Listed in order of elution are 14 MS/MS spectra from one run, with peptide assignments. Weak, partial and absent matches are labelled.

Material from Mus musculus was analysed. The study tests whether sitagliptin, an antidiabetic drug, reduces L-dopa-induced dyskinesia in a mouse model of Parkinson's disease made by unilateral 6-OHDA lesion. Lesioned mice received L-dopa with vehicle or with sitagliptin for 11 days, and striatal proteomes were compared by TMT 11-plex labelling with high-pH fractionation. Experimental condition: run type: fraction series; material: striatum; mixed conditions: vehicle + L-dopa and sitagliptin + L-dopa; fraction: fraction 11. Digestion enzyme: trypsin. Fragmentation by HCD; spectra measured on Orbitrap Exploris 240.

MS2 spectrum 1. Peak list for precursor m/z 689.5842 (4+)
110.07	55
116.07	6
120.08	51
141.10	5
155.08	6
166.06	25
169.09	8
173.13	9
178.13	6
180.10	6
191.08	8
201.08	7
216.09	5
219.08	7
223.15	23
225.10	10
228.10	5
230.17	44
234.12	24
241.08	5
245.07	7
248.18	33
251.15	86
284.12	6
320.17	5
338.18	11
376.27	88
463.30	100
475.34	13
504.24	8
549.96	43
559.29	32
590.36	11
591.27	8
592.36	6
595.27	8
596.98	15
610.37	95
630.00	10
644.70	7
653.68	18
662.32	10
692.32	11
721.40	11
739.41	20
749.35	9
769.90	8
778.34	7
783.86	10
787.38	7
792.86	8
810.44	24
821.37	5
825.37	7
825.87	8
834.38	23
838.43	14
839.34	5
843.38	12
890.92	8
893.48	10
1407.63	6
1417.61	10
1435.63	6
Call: LHSQEEDFRLQNSTLM[+15.9949]AEFSK[+229.1629], probability 99%
Measured neutral mass: 2754.308 Da
Ions assigned: y1 (376.27); y2 (463.30); y3 (610.37); y4 (739.41); y5 (810.44); b2 (251.15); b3 (338.18); b5 (595.27); b7 (839.34); b11++ (692.32); b12++ (749.35); b13++ (792.86); b14++ (843.38); y3-H2O (592.36); y4-H2O (721.40); y6-CH4SO (893.48); b3-H2O (320.17); b13-H2O++ (783.86); b14-H2O++ (834.38); b15-H2O++ (890.92); a2 (223.15); internal-M[+15.9949]A-CO (191.08); internal-AE (201.08); internal-SQ (216.09); internal-M[+15.9949]A (219.08); internal-HS (225.10); internal-ED (245.07); immonium H (110.07); immonium F (120.08); whole tag (230.17)

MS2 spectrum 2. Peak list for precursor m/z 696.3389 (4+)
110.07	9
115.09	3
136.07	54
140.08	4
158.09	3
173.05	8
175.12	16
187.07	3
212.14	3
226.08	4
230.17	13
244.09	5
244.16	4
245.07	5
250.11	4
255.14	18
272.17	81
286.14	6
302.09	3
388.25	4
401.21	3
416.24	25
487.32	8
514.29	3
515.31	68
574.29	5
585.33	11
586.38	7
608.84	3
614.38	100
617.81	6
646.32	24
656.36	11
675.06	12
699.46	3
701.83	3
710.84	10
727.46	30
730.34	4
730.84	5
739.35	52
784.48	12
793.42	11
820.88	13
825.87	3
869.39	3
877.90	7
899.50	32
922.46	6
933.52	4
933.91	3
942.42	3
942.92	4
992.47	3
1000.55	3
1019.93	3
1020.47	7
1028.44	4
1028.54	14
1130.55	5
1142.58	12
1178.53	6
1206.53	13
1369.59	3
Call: [+229.1629]-WVVIGDENYGEGSS[-18.0106]REHAALEPR, probability 85%; alternatively none of these, probability 15%
Measured neutral mass: 2781.326 Da
Ions assigned: y1 (175.12); y2 (272.17); y3 (401.21); y4 (514.29); y5 (585.33); y6 (656.36); y7 (793.42); y8 (922.46); y10++ (574.29); y11++ (617.81); y12++ (646.32); y13++ (710.84); y14++ (739.35); y15++ (820.88); y16++ (877.90); y17++ (942.42); y19++ (1028.44); b1 (416.24); b2 (515.31); b3 (614.38); b4 (727.46); b5 (784.48); b6 (899.50); b7 (1028.54); b8 (1142.58); y1-NH3 (158.09); y2-NH3 (255.14); y10-NH3 (1130.55); y13-H2O++ (701.83); y14-H2O++ (730.34); y14-NH3++ (730.84); y16-NH3++ (869.39); y17-NH3++ (933.91); y19-NH3++ (1019.93); a1 (388.25); a2 (487.32); a3 (586.38); a4 (699.46); a7 (1000.55); internal-GD (173.05); internal-GE (187.07); internal-EN-H2O (226.08); internal-EN (244.09); internal-DE (245.07); internal-IGD (286.14); internal-GDE (302.09); immonium H (110.07); immonium Y (136.07); whole tag (230.17); y17++ iso1 (942.92)

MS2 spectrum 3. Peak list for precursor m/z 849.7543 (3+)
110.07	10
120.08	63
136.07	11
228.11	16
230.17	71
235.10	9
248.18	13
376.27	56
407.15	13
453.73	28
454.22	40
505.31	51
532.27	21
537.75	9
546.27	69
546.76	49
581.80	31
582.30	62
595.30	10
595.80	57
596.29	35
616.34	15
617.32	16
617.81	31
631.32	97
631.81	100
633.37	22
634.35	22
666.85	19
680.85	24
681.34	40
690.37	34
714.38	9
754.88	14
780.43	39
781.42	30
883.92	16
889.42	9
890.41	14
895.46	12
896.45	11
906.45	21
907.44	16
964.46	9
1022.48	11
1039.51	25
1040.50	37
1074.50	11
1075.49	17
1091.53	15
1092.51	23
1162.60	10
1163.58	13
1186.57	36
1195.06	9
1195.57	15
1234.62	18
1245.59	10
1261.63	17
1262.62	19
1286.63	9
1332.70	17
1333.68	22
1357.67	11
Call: [+229.1629]-QN[+0.9840]RYDGQVAVFGSDFQEK[+229.1629], probability 50%; alternatively [+229.1629]-Q[+0.9840]NRYDGQVAVFGSDFQEK[+229.1629], probability 45%
Measured neutral mass: 2546.241 Da
Ions assigned for the leading candidate: y1 (376.27); y2 (505.31); y3 (633.37); y4 (780.43); y5 (895.46); y7 (1039.51); y8 (1186.57); b5 (907.44); b5++ (454.22); b6 (964.46); b7 (1092.51); b7++ (546.76); b8++ (596.29); b9 (1262.62); b9++ (631.81); b10++ (681.34); b11++ (754.88); y3-NH3 (616.34); y7-NH3 (1022.48); b5-H2O (889.42); b5-NH3 (890.41); b7-H2O (1074.50); b7-NH3 (1075.49); b7-H2O++ (537.75); b9-NH3 (1245.59); a9 (1234.62); internal-FGSD (407.15); immonium F (120.08); immonium Y (136.07); whole tag (230.17)

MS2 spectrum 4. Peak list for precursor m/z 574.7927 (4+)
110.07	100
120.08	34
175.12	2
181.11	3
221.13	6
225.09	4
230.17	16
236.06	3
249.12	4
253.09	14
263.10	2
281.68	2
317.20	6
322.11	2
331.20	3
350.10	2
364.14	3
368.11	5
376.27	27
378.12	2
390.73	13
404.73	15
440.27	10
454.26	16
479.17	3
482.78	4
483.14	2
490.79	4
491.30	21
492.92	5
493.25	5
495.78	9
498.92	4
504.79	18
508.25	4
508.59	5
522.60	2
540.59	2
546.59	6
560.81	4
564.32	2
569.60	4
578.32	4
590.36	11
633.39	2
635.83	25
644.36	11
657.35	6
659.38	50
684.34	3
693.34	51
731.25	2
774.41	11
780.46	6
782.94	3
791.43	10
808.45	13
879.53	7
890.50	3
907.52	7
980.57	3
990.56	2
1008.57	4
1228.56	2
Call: [+229.1629]-RGFAFVTFDDHDS[-18.0106]VDK[+229.1629], probability 85%; alternatively none of these, probability 15%
Measured neutral mass: 2295.142 Da
Ions assigned: y1 (376.27); y2 (491.30); y4 (659.38); y5 (774.41); b4++ (331.20); b5 (808.45); b5++ (404.73); b6 (907.52); b6++ (454.26); b7 (1008.57); b7++ (504.79); b8++ (578.32); b9++ (635.83); b10++ (693.34); b11+++ (508.25); b12+++ (546.59); b13+++ (569.60); b4-NH3 (644.36); b5-NH3 (791.43); b6-NH3 (890.50); b7-H2O (990.56); b7-H2O++ (495.78); b10-H2O++ (684.34); a5 (780.46); a6 (879.53); a7 (980.57); internal-TF-CO (221.13); internal-DH-CO (225.09); internal-TF (249.12); internal-DH (253.09); internal-FD (263.10); internal-HDS[-18.0106] (322.11); internal-TFD (364.14); internal-DDH (368.11); internal-FDD (378.12); internal-TFDD (479.17); internal-DDHD (483.14); immonium H (110.07); immonium F (120.08); whole tag (230.17); b11+++ iso1 (508.59)

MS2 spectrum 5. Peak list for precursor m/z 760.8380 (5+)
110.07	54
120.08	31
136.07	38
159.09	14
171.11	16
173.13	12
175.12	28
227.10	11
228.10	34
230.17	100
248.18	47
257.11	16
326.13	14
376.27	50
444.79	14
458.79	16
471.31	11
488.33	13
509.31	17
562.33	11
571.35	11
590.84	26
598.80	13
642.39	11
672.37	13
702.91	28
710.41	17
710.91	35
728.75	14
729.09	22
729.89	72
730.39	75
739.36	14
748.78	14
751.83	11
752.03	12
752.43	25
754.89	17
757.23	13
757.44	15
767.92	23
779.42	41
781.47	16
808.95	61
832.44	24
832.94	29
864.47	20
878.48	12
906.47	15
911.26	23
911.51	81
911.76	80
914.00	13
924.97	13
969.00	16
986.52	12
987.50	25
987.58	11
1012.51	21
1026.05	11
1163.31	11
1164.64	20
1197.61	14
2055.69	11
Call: [+229.1629]-VK[+229.1629]ETTYYDVLGVK[+229.1629]PN[+0.9840]ATQEELK[+229.1629]K[+229.1629], probability 95%
Measured neutral mass: 3799.154 Da
Ions assigned: y1 (376.27); y4++ (488.33); y8++ (702.91); y10++ (808.95); y11++ (987.58); y15+++ (781.47); b4++ (458.79); b5++ (509.31); b6++ (590.84); b7++ (672.37); b8++ (729.89); b9++ (779.42); b11++ (864.47); b12++ (914.00); b13+++ (728.75); parent-H2O^5 (757.23); immonium Y (136.07); whole tag (230.17); b13+++ iso1 (729.09); b8++ iso1 (730.39); parent-H2O^5 iso1 (757.44)

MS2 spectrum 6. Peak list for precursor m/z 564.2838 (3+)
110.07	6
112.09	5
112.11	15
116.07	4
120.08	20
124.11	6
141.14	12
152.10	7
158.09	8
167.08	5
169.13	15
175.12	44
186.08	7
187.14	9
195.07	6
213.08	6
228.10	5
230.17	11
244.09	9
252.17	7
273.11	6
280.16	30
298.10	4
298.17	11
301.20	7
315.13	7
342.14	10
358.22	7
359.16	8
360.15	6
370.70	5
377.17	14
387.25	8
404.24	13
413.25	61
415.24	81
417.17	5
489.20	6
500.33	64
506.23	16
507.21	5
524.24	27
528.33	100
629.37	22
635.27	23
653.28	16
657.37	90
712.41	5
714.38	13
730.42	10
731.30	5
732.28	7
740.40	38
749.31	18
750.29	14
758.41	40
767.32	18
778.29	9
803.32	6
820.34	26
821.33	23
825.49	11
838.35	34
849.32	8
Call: [+229.1629]-AGGIET[-18.0106]IANEFSDR, probability 70%; alternatively [+229.1629]-AGGIETIANE[-18.0106]FSDR, probability 5%; alternatively none of these, probability 25%
Measured neutral mass: 1689.830 Da
Ions assigned for the leading candidate: y1 (175.12); y3 (377.17); y4 (524.24); y5 (653.28); y6 (767.32); y7 (838.35); b1 (301.20); b2 (358.22); b3 (415.24); b4 (528.33); b5 (657.37); b6 (740.40); y1-NH3 (158.09); y2-NH3 (273.11); y3-H2O (359.16); y3-NH3 (360.15); y4-H2O (506.23); y4-NH3 (507.21); y5-H2O (635.27); y6-H2O (749.31); y6-NH3 (750.29); y7-H2O (820.34); y7-NH3 (821.33); a3 (387.25); a4 (500.33); a5 (629.37); a6 (712.41); internal-AN (186.08); internal-ET[-18.0106]-H2O (195.07); internal-ET[-18.0106] (213.08); internal-NE (244.09); internal-ANE (315.13); immonium R-NH3 (112.09); immonium F (120.08); whole tag (230.17)

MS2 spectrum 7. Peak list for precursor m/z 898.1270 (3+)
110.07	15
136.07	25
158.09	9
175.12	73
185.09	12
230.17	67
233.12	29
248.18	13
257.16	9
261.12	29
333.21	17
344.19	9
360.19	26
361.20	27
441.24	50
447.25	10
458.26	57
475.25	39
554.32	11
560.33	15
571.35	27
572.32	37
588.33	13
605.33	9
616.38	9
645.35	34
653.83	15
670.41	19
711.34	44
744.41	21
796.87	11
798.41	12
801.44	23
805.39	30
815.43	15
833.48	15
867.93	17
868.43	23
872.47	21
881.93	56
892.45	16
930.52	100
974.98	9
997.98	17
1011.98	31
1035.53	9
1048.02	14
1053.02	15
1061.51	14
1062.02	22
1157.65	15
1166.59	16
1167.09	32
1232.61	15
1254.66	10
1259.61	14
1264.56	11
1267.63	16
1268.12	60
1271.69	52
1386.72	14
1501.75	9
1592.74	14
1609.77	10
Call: [+229.1629]-MNLGVGAYRDDNGK[+42.0106]PYVLPSVR, probability 90%
Measured neutral mass: 2691.359 Da
Ions assigned: y1 (175.12); y4 (458.26); y5 (571.35); y6 (670.41); y7 (833.48); y8 (930.52); y10 (1157.65); y11 (1271.69); y12 (1386.72); y13 (1501.75); y17++ (974.98); y19++ (1053.02); b1 (361.20); b2 (475.25); b3 (588.33); b4 (645.35); b5 (744.41); b6 (801.44); b7 (872.47); b8 (1035.53); b10++ (653.83); b11++ (711.34); b13 (1592.74); b13++ (796.87); b14++ (881.93); b16++ (1011.98); b17++ (1061.51); b19++ (1166.59); y1-NH3 (158.09); y2-NH3 (257.16); y3-NH3 (344.19); y4-NH3 (441.24); y5-NH3 (554.32); y11-NH3 (1254.66); a1 (333.21); a2 (447.25); a3 (560.33); parent-NH3+++ (892.45); internal-PS (185.09); internal-PY-CO (233.12); internal-PY (261.12); internal-PYV (360.19); immonium Y (136.07); whole tag (230.17); b17++ iso1 (1062.02); b19++ iso1 (1167.09)

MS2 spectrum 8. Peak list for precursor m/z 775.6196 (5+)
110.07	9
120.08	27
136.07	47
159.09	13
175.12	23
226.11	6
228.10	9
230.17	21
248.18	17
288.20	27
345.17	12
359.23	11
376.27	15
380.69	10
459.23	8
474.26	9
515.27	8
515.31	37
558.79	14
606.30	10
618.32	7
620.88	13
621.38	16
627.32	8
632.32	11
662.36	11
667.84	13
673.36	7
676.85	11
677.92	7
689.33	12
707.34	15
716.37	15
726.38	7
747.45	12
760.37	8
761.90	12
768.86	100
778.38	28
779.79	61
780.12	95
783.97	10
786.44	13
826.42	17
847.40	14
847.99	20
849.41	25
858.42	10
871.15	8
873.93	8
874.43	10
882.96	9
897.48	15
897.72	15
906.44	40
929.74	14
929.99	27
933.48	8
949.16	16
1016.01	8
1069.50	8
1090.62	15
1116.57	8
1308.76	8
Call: [+229.1629]-NVREATESFASDPILYRPVAVALDTK[+229.1629]GPEIR with an M+1 precursor, probability 90%
Measured neutral mass: 3873.062 Da (M+1 peak)
Ions assigned: y1 (175.12); y2 (288.20); y7++ (515.31); y14++ (847.99); y19+++ (779.79); b7++ (515.27); b8 (1116.57); b8++ (558.79); b9++ (632.32); b10++ (667.84); b12++ (768.86); b14++ (873.93); immonium F (120.08); immonium Y (136.07); whole tag (230.17); y19+++ iso1 (780.12); b14++ iso1 (874.43)

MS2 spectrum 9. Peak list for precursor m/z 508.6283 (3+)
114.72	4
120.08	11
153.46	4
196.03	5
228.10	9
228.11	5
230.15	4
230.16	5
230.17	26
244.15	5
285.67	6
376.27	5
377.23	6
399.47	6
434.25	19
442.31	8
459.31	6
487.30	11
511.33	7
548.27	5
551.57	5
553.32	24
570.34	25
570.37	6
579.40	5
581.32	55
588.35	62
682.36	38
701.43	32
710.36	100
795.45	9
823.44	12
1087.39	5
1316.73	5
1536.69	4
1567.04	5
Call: [+229.1629]-FGFEIIET[-18.0106]K[+229.1629], probability 90%
Measured neutral mass: 1522.863 Da
Ions assigned: y1 (376.27); y2 (459.31); y2++ (230.16); y3 (588.35); y4 (701.43); b1 (377.23); b2 (434.25); b3 (581.32); b4 (710.36); b5 (823.44); y3-H2O (570.34); y3-H2O++ (285.67); a3 (553.32); a4 (682.36); a5 (795.45); immonium F (120.08); whole tag (230.17)

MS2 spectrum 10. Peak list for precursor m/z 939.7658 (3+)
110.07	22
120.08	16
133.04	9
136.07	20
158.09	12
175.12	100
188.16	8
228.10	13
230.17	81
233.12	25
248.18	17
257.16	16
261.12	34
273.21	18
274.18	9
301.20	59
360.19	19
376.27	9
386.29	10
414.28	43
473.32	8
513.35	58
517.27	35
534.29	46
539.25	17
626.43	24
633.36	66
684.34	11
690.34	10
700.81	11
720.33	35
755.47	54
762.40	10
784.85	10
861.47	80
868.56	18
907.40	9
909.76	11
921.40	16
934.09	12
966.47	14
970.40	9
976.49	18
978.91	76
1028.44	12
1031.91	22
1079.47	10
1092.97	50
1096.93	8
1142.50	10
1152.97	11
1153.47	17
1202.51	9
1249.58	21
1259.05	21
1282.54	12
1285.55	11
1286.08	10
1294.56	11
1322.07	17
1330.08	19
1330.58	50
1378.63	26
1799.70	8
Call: [+229.1629]-ALVLELC[+57.0215]C[+57.0215]NDESGEDVEVPYVR plus a sodium ion in place of a proton (+21.982 Da), site not determined, probability 90%
Measured neutral mass: 2816.276 Da
Ions assigned: y1 (175.12); y2 (274.18); y4 (534.29); y5 (633.36); y6 (762.40); y7 (861.47); y8 (976.49); y11 (1249.58); y12 (1378.63); y17++ (1031.91); y19++ (1152.97); y20++ (1202.51); y21++ (1259.05); b1 (301.20); b2 (414.28); b3 (513.35); b4 (626.43); b5 (755.47); b6 (868.56); y1-NH3 (158.09); y2-NH3 (257.16); y4-NH3 (517.27); a1 (273.21); a2 (386.29); parent-NH3+++ (934.09); internal-PY-CO (233.12); internal-PY (261.12); internal-VPY (360.19); immonium C(cam) (133.04); immonium Y (136.07); whole tag (230.17); y19++ iso1 (1153.47)

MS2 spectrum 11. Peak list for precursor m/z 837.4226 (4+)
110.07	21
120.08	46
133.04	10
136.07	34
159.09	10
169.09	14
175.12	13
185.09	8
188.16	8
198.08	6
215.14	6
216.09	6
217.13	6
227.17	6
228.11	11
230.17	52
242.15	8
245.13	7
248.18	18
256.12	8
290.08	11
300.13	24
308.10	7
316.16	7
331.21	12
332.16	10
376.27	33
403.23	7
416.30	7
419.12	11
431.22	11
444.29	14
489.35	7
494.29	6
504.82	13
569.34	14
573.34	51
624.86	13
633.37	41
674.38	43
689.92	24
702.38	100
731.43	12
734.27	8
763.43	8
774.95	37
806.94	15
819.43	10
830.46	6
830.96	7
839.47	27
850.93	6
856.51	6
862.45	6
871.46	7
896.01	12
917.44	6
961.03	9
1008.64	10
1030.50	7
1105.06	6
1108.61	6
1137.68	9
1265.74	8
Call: VSMILQSPAFC[+57.0215]EELESM[+15.9949]IQEQFK[+229.1629]K[+229.1629], probability 90%
Measured neutral mass: 3345.661 Da
Ions assigned: y1 (376.27); y4 (1008.64); y4++ (504.82); y5 (1137.68); y5++ (569.34); y6 (1265.74); y6++ (633.37); y7++ (689.92); y8++ (763.43); y9++ (806.94); y10++ (871.46); b4 (431.22); y6-NH3++ (624.86); y8-CH4SO++ (731.43); y9-CH4SO++ (774.95); y10-CH4SO++ (839.47); y10-H2O++ (862.45); b2-H2O (169.09); b3-H2O (300.13); a4 (403.23); internal-SPA (256.12); internal-PAF (316.16); internal-SMI (332.16); internal-C[+57.0215]EE (419.12); internal-PAFC[+57.0215]EE (734.27); immonium F (120.08); immonium C(cam) (133.04); whole tag (230.17)

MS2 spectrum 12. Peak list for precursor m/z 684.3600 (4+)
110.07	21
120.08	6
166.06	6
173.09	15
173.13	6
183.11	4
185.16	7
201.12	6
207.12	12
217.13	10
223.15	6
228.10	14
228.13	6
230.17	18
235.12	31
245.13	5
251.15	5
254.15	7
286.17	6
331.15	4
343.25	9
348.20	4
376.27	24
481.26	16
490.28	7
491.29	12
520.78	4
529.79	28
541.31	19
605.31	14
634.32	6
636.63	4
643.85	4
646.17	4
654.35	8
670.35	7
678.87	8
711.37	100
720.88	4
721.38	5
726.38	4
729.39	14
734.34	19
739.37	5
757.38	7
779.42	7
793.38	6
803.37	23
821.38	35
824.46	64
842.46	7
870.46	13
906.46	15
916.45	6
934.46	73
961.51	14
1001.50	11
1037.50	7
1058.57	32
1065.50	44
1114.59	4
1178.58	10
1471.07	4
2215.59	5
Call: [+229.1629]-LM[+15.9949]N[+0.9840]ESLMLVTALNPHIGYDK[+229.1629], probability 99%
Measured neutral mass: 2733.411 Da
Ions assigned: y1 (376.27); y2 (491.29); y3 (654.35); y4 (711.37); y5 (824.46); y6 (961.51); y6++ (481.26); y7 (1058.57); y7++ (529.79); y10++ (678.87); y11++ (729.39); b1 (343.25); b2 (490.28); b3 (605.31); b4 (734.34); b5 (821.38); b6 (934.46); b7 (1065.50); b8 (1178.58); y7-H2O++ (520.78); y10-NH3++ (670.35); y11-NH3++ (720.88); b3-CH4SO (541.31); b5-CH4SO (757.38); b5-H2O (803.37); b6-CH4SO (870.46); b6-H2O (916.45); b7-CH4SO (1001.50); b8-CH4SO (1114.59); a5 (793.38); a6 (906.46); a7 (1037.50); internal-TA (173.09); internal-SL-CO (173.13); internal-SL-H2O (183.11); internal-SL (201.12); internal-PH-CO (207.12); internal-LM-CO (217.13); internal-HI-CO (223.15); internal-LN (228.13); internal-PH (235.12); internal-LM (245.13); internal-HI (251.15); internal-TAL (286.17); internal-PHI (348.20); immonium H (110.07); whole tag (230.17); y11-NH3++ iso1 (721.38)

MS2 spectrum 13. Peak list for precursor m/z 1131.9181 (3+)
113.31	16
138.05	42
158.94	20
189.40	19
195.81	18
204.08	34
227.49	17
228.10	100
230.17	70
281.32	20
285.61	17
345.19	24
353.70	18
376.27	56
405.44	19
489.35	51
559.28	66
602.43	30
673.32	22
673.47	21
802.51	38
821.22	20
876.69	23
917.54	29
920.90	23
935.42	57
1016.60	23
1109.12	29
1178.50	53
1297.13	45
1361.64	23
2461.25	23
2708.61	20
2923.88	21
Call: [+229.1629]-DVN[+0.9840]NFDQDFTREEPILTLVDEAIIK[+229.1629], probability 95%
Measured neutral mass: 3392.732 Da
Ions assigned: y1 (376.27); y2 (489.35); y3 (602.43); y4 (673.47); y5 (802.51); y6 (917.54); y7 (1016.60); b1 (345.19); b3 (559.28); b4 (673.32); b6 (935.42); b8 (1178.50); b13++ (920.90); whole tag (230.17)

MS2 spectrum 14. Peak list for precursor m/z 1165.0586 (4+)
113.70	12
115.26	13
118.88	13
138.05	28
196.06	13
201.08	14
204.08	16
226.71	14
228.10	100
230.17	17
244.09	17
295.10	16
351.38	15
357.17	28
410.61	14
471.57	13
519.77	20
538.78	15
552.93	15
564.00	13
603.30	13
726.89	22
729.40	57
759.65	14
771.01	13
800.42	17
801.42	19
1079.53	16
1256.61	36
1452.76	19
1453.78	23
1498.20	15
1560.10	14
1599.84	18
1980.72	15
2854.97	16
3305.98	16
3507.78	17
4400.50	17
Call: [+229.1629]-SLGQNPTEAELQDMINEVDADGN[+0.9840]GTIDFPEFLTMMARK[+229.1629], probability 40%; alternatively [+229.1629]-SLGQNPTEAELQDMINEVDADGNGTIDFPEFLTMMARK[+229.1629] with an M+1 precursor, probability 15%; alternatively none of these, probability 45%
Measured neutral mass: 4656.205 Da
Ions assigned for the leading candidate: y10 (1452.76); y10++ (726.89); y11 (1599.84); y11++ (800.42); y17++ (1079.53); b5 (729.40); b10 (1256.61); whole tag (230.17); y10 iso1 (1453.78)